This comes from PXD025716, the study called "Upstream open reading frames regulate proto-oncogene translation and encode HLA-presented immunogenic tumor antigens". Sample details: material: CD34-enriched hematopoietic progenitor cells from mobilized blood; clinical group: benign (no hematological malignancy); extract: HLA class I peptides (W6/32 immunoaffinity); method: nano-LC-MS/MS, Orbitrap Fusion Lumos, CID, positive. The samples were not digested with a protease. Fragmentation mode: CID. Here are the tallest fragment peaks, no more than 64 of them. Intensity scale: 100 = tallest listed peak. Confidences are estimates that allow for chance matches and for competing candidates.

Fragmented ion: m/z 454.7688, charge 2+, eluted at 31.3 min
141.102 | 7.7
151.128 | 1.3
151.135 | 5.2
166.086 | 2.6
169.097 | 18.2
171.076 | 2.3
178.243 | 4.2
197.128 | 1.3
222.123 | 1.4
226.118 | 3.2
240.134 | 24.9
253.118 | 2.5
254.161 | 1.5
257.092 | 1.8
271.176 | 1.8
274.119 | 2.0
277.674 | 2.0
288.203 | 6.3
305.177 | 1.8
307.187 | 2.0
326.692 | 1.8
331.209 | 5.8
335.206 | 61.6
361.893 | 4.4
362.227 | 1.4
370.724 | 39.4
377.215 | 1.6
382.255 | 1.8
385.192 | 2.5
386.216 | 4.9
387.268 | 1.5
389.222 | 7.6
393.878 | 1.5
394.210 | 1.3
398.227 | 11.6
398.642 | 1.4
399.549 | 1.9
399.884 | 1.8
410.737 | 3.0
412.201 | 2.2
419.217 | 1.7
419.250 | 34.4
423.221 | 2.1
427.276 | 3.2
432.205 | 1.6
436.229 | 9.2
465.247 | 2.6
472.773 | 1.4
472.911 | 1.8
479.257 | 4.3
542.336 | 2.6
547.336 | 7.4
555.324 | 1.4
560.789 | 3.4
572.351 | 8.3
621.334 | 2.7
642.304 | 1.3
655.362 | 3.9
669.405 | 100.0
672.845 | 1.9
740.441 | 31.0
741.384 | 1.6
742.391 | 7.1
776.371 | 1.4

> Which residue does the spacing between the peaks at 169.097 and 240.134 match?
The difference is 71.037, which corresponds to alanine (A), residue mass 71.037.

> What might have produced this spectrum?
* APAPQGVRL - 95%
* APAPGQRVL - 5%
The evidence is split between these peptides.

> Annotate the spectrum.
mz,ion
288.203,y2
387.268,y3
572.351,y5
669.405,y6
335.206,y6²⁺
740.441,y7
370.724,y7²⁺
419.250,y8²⁺
169.097,b2
240.134,b3
465.247,b5
621.334,b7
389.222,b8²⁺
271.176,y2-NH3
555.324,y5-NH3
326.692,y6-NH3²⁺
410.737,y8-NH3²⁺
222.123,b3-H2O
141.102,a2
226.118,int PQ
394.210,int PAPQ

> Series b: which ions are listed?
b2, b3, b5, b7 and b8.